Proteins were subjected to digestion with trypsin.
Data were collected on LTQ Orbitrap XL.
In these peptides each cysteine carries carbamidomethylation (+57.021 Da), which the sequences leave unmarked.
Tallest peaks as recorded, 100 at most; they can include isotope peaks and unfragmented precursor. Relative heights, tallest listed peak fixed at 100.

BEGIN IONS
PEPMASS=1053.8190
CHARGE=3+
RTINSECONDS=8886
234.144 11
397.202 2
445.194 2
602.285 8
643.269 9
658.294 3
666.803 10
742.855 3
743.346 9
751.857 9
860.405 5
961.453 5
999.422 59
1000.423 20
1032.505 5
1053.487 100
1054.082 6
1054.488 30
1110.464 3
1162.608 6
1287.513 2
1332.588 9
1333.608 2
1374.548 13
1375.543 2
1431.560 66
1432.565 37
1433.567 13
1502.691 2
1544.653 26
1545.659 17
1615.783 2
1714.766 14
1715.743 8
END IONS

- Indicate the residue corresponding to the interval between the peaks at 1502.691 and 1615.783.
  The distance between the peaks is 113.092, which fits the residue mass of leucine or isoleucine (L/I), 113.084.

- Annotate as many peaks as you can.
  234.144 -> y2+; 397.202 -> y3+; 643.269 -> y5+; 999.422 -> y8+; 1287.513 -> y10+; 1374.548 -> y11+; 1431.560 -> y12+; 1544.653 -> y13+; 1714.766 -> y15+; 860.405 -> b10+; 961.453 -> b11+; 1032.505 -> b12+; 602.285 -> b14++; 1332.588 -> b15+; 666.803 -> b15++; 1502.691 -> b17+; 751.857 -> b17++; 1615.783 -> b18+; 1110.464 -> y9-NH3+; 658.294 -> b15-NH3++; 742.855 -> b17-H2O++; 743.346 -> b17-NH3++; 1000.423 -> y8+ isotope; 1375.543 -> y11+ isotope; 1432.565 -> y12+ isotope; 1433.567 -> y12+ 2nd isotope; 1545.659 -> y13+ isotope

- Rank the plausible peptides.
  1. ATASDKGSAATANGEIGIIGSCQPMQDMYSK | 0.99